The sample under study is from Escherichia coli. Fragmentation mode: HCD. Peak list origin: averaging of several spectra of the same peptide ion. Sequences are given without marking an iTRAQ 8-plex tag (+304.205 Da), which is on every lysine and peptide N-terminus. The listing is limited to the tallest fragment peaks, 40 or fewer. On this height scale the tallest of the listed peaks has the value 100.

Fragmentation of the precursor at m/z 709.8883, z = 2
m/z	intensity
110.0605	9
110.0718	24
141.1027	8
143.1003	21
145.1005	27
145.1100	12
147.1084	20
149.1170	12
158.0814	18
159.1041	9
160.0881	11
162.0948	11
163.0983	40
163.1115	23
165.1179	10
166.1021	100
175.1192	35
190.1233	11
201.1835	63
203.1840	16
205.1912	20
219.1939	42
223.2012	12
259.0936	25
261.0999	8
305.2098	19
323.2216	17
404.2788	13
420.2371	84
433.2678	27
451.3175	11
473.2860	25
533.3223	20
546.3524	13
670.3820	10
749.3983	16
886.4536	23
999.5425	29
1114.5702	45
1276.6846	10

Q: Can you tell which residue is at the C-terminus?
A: That is arginine (R).

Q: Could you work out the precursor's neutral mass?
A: 1417.762 Da, found by subtracting 1.00728 from the m/z and multiplying the difference by 2.

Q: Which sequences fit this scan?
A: DIHFEGLQR [99%]

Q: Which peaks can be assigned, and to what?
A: 420.2371: b1, 175.1192: y1, 999.5425: y8, 473.2860: y4, 110.0718: imm(H), 886.4536: y7, 533.3223: b2, 305.2098: tag ion, 749.3983: y6, 670.3820: b3

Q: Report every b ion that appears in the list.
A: b1, b2 and b3.